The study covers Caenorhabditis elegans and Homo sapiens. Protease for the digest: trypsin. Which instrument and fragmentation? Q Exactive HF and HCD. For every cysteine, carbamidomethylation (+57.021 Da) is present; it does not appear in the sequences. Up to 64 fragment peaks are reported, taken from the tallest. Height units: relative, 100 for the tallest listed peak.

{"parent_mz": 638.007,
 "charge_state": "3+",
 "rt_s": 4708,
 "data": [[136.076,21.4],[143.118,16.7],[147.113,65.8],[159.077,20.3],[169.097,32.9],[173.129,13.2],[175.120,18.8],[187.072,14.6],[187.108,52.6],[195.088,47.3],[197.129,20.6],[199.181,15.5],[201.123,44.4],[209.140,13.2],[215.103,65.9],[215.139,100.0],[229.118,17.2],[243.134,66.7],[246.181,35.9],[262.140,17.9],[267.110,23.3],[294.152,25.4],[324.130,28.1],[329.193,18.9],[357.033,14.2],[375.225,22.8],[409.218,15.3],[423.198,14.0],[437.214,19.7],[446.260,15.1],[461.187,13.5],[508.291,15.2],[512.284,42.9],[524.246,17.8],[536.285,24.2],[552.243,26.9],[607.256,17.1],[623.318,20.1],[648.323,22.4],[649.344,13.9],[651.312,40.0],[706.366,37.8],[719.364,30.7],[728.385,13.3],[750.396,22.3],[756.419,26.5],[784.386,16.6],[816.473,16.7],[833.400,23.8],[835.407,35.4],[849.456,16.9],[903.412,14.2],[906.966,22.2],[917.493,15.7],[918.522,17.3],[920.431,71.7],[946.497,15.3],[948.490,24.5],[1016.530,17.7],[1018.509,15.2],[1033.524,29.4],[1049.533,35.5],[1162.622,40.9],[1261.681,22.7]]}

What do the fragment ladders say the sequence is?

Precursor m/z 638.007, charge 3+, neutral mass 1910.999 Da.

We read the y series from the C-terminus, starting from water plus a proton (19.018):
y1 147.113: +128.095 = K
y2 246.181: +99.068 = V
y3 375.225: +129.044 = E
y4 512.284: +137.059 = H
y5 649.344: +137.060 = H
y6 706.366: +57.022 = G
y7 835.407: +129.041 = E
y8 948.490: +113.083 = L/I
y9 1049.533: +101.043 = T
y10 1162.622: +113.089 = L/I
y11 1261.681: +99.059 = V
Step from the last y ion to MH+: 650.33 = an unread stretch

b-ion ladder, read starting at the N-terminus, from a single proton (1.007):
b2 215.103: +214.096 = perhaps D + V (order unknown)
b? 651.312: +436.209 = an unread stretch

Putting the steps together: (214.096 Da)(436.209 Da)VLTLEGHHEVK. This is not a full sequence. Leu and Ile weigh the same, so both are written L.

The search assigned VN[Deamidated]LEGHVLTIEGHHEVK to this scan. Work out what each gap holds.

- VN[Deamidated]: calculated 214.095, observed 214.096
- LEGH: calculated 436.207, observed 436.209
Calculated mass 1910.985 Da; observed 1910.999 Da.

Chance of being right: 0.90
Fragment matches:
* 147.11 = y1
* 187.11 = a2
* 215.10 = b2
* 246.18 = y2
* 324.13 = EGH internal
* 375.23 = y3
* 423.20 = EGHV internal
* 437.21 = LEGH internal
* 461.19 = EGHH internal
* 512.28 = y4
* 623.32 = a6
* 649.34 = y5
* 651.31 = b6
* 706.37 = y6
* 728.39 = y13^2
* 835.41 = y7
* 849.46 = y15^2
* 906.97 = y16^2
* 946.50 = b9-H2O
* 948.49 = y8
* 1049.53 = y9
* 1162.62 = y10
* 1261.68 = y11